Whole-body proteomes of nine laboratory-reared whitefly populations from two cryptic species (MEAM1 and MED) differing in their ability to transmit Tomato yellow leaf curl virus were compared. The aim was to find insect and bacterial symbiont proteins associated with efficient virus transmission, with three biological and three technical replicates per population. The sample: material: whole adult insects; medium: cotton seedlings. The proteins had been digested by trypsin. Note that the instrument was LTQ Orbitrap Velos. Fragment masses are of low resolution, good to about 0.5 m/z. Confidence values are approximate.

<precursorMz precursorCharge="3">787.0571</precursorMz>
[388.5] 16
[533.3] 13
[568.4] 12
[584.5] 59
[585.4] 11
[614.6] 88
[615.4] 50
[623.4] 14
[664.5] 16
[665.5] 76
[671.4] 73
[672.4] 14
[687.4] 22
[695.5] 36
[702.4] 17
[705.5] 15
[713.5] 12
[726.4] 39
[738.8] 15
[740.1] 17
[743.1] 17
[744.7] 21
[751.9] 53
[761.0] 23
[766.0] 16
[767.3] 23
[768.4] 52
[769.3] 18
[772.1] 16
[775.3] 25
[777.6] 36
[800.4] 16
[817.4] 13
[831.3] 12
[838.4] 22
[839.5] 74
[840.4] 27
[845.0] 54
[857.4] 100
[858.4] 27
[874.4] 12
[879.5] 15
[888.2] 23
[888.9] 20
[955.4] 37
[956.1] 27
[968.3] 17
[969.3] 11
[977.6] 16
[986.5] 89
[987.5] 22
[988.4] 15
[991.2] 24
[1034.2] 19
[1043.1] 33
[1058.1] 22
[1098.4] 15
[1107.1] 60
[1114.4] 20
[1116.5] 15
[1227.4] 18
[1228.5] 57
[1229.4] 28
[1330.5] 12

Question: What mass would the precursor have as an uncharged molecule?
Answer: In daltons, 2358.149, from (m/z − 1.00728) × 3.

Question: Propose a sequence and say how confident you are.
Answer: LRDIEVLC[Methylthio]QEQEGESPVLQK
Posterior probability: 99%

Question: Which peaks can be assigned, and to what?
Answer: y(5) = 584.5 | y(5) 13C = 585.4 | b(10)++ = 623.4 | y(6) = 671.4 | y(6) 13C = 672.4 | b(11)++ = 687.4 | b(6) = 726.4 | b(12)++ = 751.9 | y(13)++ = 761.0 | y(7) = 800.4 | y(14)++ = 817.4 | b(7) = 839.5 | b(7) 13C = 840.4 | b(14)++ = 845.0 | y(8) = 857.4 | y(8) 13C = 858.4 | b(15)-H2O++ = 879.5 | b(15)++ = 888.9 | b(17)-H2O++ = 977.6 | y(9) = 986.5 | y(9) 13C = 987.5 | b(18)-H2O++ = 1034.2 | b(18)++ = 1043.1 | b(19)++ = 1107.1 | y(10) or y(19)-H2O++ = 1114.4 | b(9) = 1116.5

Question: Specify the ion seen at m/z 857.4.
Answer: Ion y(8) is the peak at m/z 857.4: the last 8 residues (GESPVLQK), charge 1+.

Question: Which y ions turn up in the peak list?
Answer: y5, y6, y7, y8, y9, y13 and y14.

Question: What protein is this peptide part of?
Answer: Microtubule-associated protein RP/EB family member 1 (BEMITA_LOCUS2447, A0A9P0A2T3), residues 247 to 266.

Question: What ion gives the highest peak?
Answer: The signal at m/z 857.4 corresponds to y(8), namely the last 8 residues (GESPVLQK), charge 1+.